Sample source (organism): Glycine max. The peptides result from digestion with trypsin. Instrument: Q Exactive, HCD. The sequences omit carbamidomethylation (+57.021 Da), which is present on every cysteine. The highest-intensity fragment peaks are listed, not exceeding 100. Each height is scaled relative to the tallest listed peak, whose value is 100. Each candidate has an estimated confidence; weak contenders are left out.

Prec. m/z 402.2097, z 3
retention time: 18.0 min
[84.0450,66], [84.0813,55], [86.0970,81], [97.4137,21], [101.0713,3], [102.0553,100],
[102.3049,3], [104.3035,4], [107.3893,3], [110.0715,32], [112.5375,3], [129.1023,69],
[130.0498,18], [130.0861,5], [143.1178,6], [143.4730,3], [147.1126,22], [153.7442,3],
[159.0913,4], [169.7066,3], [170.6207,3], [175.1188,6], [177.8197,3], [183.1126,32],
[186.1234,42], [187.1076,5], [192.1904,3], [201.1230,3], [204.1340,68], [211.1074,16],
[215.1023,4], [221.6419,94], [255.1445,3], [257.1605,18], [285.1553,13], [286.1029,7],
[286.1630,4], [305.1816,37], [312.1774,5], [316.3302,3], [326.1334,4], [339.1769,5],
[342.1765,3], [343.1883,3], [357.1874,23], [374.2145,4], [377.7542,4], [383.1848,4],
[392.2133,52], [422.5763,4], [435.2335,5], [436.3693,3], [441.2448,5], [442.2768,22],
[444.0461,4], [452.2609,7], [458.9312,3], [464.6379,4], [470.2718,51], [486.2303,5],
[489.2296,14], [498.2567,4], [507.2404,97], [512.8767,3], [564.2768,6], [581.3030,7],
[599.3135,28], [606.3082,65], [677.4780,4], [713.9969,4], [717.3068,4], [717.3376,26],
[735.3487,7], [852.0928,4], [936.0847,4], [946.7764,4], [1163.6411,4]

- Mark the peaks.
  147.1126: y1
204.1340: y2
305.1816: y3
392.2133: y4
507.2404: y5
606.3082: y6
735.3487: y7
186.1234: b2
357.1874: b5
470.2718: b6
599.3135: b7
129.1023: y1-H2O
130.0861: y1-NH3
187.1076: y2-NH3
489.2296: y5-H2O
717.3376: y7-H2O
339.1769: b5-H2O
452.2609: b6-H2O
581.3030: b7-H2O
442.2768: a6
215.1023: internal-VD
285.1553: internal-GGGI
84.0450: immonium E-H2O
84.0813: immonium K-NH3
86.0970: immonium L/I
102.0553: immonium E

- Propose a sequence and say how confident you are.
  GKGGGIEVDSTGK (near certain, 99%)

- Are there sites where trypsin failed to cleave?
  1 missed, following K2.